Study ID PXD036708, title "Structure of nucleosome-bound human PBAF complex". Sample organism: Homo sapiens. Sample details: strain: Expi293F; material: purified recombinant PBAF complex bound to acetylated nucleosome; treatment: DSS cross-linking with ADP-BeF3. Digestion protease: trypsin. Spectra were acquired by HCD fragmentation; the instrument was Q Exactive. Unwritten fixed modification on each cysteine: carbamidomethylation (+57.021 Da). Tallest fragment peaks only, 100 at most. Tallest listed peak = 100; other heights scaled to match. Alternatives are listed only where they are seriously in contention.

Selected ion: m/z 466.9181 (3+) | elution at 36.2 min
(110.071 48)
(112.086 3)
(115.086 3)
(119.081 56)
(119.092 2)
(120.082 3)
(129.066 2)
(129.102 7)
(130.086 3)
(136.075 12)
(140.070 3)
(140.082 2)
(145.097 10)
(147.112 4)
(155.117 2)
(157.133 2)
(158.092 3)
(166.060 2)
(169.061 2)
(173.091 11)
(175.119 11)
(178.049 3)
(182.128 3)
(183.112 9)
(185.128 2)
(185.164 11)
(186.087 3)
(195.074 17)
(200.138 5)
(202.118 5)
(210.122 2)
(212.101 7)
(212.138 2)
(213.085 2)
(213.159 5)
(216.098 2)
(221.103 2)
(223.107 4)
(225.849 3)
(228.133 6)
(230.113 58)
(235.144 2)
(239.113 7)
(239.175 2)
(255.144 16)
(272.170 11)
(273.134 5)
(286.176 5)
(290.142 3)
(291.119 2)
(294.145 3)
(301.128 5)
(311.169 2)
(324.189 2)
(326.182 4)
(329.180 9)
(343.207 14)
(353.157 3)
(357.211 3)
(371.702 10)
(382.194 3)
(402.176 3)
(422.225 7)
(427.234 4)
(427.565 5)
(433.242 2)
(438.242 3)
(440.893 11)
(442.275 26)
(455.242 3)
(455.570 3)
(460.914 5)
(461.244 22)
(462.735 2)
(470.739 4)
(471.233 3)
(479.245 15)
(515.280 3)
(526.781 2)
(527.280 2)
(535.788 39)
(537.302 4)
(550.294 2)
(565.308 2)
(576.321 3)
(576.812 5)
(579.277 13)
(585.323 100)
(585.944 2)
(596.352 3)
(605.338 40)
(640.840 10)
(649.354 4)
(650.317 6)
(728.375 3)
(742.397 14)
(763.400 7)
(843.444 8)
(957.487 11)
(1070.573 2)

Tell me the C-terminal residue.
Arginine, symbol R.

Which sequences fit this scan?
TQVLNTHYVAPR (prob. 99%)

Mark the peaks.
175.119 y1; 272.170 y2; 343.207 y3; 605.338 y5; 742.397 y6; 371.702 y6++; 843.444 y7; 422.225 y7++; 1070.573 y9; 535.788 y9++; 585.323 y10++; 649.354 y11++; 230.113 b2; 329.180 b3; 479.245 b8++; 158.092 y1-NH3; 255.144 y2-NH3; 326.182 y3-NH3; 526.781 y9-H2O++; 527.280 y9-NH3++; 576.321 y10-H2O++; 576.812 y10-NH3++; 640.840 y11-NH3++; 212.101 b2-H2O; 213.085 b2-NH3; 311.169 b3-H2O; 202.118 a2; 460.914 precursor-H2O+++; 461.244 precursor-NH3+++; 185.164 int. VL-CO; 200.138 int. QV-CO; 213.159 int. VL; 216.098 int. NT; 221.103 int. TH-H2O; 228.133 int. QV; 239.113 int. TH; 273.134 int. HY-CO; 301.128 int. HY; 353.157 int. NTH; 402.176 int. THY; 471.233 int. HYVA; 110.071 H immonium; 112.086 R-NH3 immonium; 136.075 Y immonium

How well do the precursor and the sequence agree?
Since the calculated m/z is 466.9211, the error works out to -6.5 ppm.

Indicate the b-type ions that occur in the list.
b2, b3 and b8.

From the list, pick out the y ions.
y1, y2, y3, y5, y6, y7, y9, y10 and y11.

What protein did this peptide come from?
SWI/SNF-related matrix-associated actin-dependent regulator of chromatin subfamily A member 2 (SMARCA2, P51531), residues 864 to 875 (other genes whose proteins hold it: 1).